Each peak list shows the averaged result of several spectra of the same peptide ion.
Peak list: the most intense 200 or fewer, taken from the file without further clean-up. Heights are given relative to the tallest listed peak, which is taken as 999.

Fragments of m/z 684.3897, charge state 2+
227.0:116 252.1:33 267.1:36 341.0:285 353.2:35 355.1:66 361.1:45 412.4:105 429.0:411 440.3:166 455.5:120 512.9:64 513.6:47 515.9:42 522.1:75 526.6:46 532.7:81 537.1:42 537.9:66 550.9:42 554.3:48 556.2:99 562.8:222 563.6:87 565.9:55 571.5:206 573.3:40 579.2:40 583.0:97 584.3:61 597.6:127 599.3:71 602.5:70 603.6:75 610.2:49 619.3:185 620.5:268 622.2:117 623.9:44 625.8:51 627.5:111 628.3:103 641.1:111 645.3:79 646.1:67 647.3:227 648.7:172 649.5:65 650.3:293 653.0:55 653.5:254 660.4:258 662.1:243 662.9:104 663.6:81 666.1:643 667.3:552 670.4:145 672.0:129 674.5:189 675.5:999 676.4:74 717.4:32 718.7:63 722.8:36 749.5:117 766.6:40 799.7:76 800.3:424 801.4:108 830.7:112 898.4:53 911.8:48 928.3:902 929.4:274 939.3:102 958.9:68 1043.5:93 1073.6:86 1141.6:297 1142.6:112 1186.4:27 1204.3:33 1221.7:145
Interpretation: ILNVQVPFYFK (prob. 99%)
Chemical formula: C69H102N14O15 | Share of listed intensity explained: 36% | Source protein: Iron-sulfur clusters transporter atm1, mitochondrial (atm1, O14286) | Protein positions: 131-141 | Stretches of unproven order: V6-F10
Fragment annotation: [(675.5, "prec-H2O 2+"), (928.3, "y7"), (800.3, "y6"), (1141.6, "y9"), (650.3, "b6-NH3"), (341.0, "b3"), (929.4, "y7 iso1"), (571.5, "y9 2+"), (440.3, "b4"), (1221.7, "b10"), (227.0, "b2"), (1142.6, "y9 iso1"), (801.4, "y6 iso1")]

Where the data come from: The specimen is from Schizosaccharomyces pombe. Note that fragmentation was by CID. Low-resolution MS/MS; allow 0.5 m/z on fragment masses.